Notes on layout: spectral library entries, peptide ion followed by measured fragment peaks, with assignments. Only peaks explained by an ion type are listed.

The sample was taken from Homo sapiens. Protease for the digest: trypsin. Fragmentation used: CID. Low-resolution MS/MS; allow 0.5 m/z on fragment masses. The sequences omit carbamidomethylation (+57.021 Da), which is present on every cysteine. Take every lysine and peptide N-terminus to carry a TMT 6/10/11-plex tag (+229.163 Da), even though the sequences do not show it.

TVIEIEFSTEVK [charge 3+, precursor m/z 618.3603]
681.02/1.000 (b10-18(2+))
739.57/0.957 (b11(2+))
475.40/0.545 (y2)
376.37/0.363 (y1)
689.98/0.263 (b10(2+))
531.51/0.116 (b7(2+))
574.95/0.115 (b8(2+))
476.33/0.111 (y2 M+1)
604.45/0.078 (y3)
914.57/0.067 (b6)
377.42/0.058 (y1 M+1)
457.83/0.056 (b6(2+))
705.49/0.037 (y4)
785.59/0.035 (b5)
915.64/0.027 (b6 M+1)
591.35/0.026 (y8(2+))
792.50/0.024 (y5)
655.94/0.024 (y9(2+))
1148.75/0.019 (b8)
1061.67/0.018 (b7)
Confidence: confident, 99%